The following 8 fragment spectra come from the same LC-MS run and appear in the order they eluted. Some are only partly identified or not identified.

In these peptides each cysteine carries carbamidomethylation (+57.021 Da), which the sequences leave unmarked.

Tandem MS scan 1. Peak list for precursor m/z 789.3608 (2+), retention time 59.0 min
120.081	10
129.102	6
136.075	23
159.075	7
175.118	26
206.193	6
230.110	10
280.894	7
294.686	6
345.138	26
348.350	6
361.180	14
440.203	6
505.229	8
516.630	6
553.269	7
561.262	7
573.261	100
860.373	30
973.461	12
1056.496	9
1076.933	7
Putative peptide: TGADLM[Oxidation]LATDPDADR - 99%
Modifications: oxidation on M6
Calculated monoisotopic mass: 1576.7039 Da
Cleavages seen: 8 of 14
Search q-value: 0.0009
Annotation: 175.118 -> y1, 361.180 -> y3, 573.261 -> y5, 860.373 -> y8, 973.461 -> y9, 159.075 -> b2, 230.110 -> b3, 345.138 -> b4, 1056.496 -> y10-CH4SO, 440.203 -> b5-H2O

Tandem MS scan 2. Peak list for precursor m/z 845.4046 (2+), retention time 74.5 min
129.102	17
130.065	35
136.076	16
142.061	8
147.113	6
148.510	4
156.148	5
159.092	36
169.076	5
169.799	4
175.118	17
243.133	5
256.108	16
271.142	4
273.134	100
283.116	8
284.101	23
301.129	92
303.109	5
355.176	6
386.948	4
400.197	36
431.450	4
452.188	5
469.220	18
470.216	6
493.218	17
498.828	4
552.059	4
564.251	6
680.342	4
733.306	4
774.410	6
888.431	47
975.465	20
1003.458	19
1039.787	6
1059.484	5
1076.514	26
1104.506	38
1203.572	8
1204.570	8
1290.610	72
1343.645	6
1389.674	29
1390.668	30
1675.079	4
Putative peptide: NWVSVTS[Formyl]PVQASACR - 50%; or NWVSVT[Formyl]SPVQASACR - 35%
Localization is not certain.
Annotation for the first candidate: 175.118 -> y1, 493.218 -> y4, 564.251 -> y5, 888.431 -> y8, 1003.458 -> y9, 1104.506 -> y10, 1203.572 -> y11, 1290.610 -> y12, 1389.674 -> y13, 301.129 -> b2, 400.197 -> b3, 283.116 -> b2-H2O, 284.101 -> b2-NH3, 469.220 -> b4-H2O, 273.134 -> a2, 159.092 -> imm W, 1204.570 -> y11 isotope, 1390.668 -> y13 isotope

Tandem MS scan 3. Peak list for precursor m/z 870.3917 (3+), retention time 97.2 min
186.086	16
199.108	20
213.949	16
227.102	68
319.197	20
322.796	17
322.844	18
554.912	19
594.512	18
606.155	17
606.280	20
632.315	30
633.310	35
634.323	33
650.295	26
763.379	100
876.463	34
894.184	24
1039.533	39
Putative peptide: ANEDYNSGITDPEYYIIDSETAK as its M+1 isotope - 90%
Modifications: none
Calculated monoisotopic mass: 2607.1500 Da
Cleavages seen: 6 of 22
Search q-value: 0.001
Annotation: 319.197 -> y3, 650.295 -> y6, 763.379 -> y7, 876.463 -> y8, 1039.533 -> y9, 186.086 -> b2, 199.108 -> int. PE-CO, 227.102 -> int. PE

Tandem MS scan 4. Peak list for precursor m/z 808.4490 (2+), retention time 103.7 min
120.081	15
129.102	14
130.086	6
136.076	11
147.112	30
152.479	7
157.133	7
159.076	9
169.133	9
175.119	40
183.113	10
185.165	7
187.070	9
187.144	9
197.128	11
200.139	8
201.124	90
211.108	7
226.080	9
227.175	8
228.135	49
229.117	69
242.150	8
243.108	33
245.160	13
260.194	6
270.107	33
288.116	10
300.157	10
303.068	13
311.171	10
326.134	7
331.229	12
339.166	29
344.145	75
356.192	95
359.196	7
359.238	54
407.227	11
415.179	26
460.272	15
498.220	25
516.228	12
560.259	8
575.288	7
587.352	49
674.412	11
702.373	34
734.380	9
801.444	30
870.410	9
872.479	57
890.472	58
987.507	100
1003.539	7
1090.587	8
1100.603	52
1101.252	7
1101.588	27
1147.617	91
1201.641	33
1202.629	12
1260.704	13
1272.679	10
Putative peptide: not identified

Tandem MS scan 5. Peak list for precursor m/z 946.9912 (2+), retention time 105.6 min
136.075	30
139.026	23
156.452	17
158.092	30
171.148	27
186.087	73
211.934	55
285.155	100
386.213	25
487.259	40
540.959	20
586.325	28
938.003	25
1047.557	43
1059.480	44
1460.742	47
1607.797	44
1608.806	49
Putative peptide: NAVFGGEGLFNTVVTGPGR as its M+1 isotope - 90%
Modifications: none
Calculated monoisotopic mass: 1890.9588 Da
Cleavages seen: 7 of 18
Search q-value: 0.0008
Annotation: 386.213 -> y4, 487.259 -> y5, 586.325 -> y6, 1047.557 -> y10, 1460.742 -> y15, 1607.797 -> y16, 186.087 -> b2, 285.155 -> b3, 158.092 -> a2, 1608.806 -> y16 isotope

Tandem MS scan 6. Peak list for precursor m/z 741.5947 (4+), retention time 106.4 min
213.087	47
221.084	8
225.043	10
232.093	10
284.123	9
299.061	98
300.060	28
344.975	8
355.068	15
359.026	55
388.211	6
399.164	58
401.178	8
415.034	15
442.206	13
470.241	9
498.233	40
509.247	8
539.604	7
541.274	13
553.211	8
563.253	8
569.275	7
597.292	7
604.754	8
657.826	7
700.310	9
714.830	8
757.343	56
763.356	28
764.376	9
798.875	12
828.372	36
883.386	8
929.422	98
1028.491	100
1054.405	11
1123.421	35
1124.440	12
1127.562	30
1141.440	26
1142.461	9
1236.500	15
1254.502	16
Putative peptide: SGSFYHTCGGSLIAPDWVVTAGHCIS[Formyl]R - 85%
Modifications: formylation on S26
Calculated monoisotopic mass: 2962.3490 Da
Cleavages seen: 14 of 26
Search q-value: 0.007
Annotation: 563.253 -> y4, 700.310 -> y5, 757.343 -> y6, 828.372 -> y7, 929.422 -> y8, 1028.491 -> y9, 1127.562 -> y10, 714.830 -> y12 2+, 763.356 -> y13 2+, 509.247 -> y13 3+, 798.875 -> y14 2+, 232.093 -> b3, 1054.405 -> b10, 1141.440 -> b11, 1254.502 -> b12, 1123.421 -> b11-H2O, 1236.500 -> b12-H2O, 213.087 -> int. PD, 284.123 -> int. APD, 399.164 -> int. PDW, 401.178 -> int. DWV, 498.233 -> int. PDWV

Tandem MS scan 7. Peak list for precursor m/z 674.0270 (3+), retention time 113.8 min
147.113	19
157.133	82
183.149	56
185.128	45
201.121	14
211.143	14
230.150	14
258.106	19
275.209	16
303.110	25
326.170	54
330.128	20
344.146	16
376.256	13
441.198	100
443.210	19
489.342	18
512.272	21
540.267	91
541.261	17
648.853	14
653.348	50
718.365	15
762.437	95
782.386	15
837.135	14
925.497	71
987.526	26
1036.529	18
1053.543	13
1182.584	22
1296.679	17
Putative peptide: LAPLDDVLEQYGSELTKK as its M+1 isotope - 99%
Modifications: none
Calculated monoisotopic mass: 2018.0572 Da
Cleavages seen: 9 of 17
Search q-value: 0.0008
Annotation: 147.113 -> y1, 275.209 -> y2, 376.256 -> y3, 489.342 -> y4, 762.437 -> y7, 925.497 -> y8, 1053.543 -> y9, 1182.584 -> y10, 185.128 -> b2, 1036.529 -> y9-NH3, 157.133 -> a2, 326.170 -> int. PLD, 330.128 -> int. DDV, 344.146 -> int. LDD, 441.198 -> int. PLDD, 443.210 -> int. LDDV, 540.267 -> int. PLDDV, 653.348 -> int. PLDDVL

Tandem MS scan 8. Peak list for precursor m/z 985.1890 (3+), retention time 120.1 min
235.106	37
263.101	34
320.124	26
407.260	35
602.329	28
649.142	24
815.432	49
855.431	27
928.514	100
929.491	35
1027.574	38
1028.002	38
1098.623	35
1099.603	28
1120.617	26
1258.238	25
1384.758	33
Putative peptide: DFGEPPLVTPSSQIVGTQAVLNVLQGER as its M+2 isotope - 90%
Modifications: none
Calculated monoisotopic mass: 2950.5400 Da
Cleavages seen: 9 of 27
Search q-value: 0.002
Annotation: 602.329 -> y5, 815.432 -> y7, 928.514 -> y8, 1027.574 -> y9, 1098.623 -> y10, 1384.758 -> y13, 263.101 -> b2, 320.124 -> b3, 855.431 -> b8, 235.106 -> a2

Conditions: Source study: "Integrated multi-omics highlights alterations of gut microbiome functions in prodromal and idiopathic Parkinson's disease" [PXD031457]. Multi-omics study (metagenomics, metatranscriptomics, metabolomics and metaproteomics) of fecal microbiomes from people with Parkinson's disease, people with idiopathic REM sleep behaviour disorder (a prodrome of Parkinson's disease) and healthy controls. These runs are label-free metaproteomics of stool samples, aimed at functional differences of the gut microbiome between the groups. Fecal proteins reduced (DTT), alkylated (iodoacetamide), SP3 bead clean-up, trypsin digestion, two peptide elution fractions; nanoLC on Acclaim PepMap C18 coupled via TriVersa NanoMate to Q Exactive HF, full MS 350-1550 m/z at 120,000 resolution, label-free. The sample: organism: human gut metagenome; material: feces. Enzyme: trypsin. Instrument used: Q Exactive HF.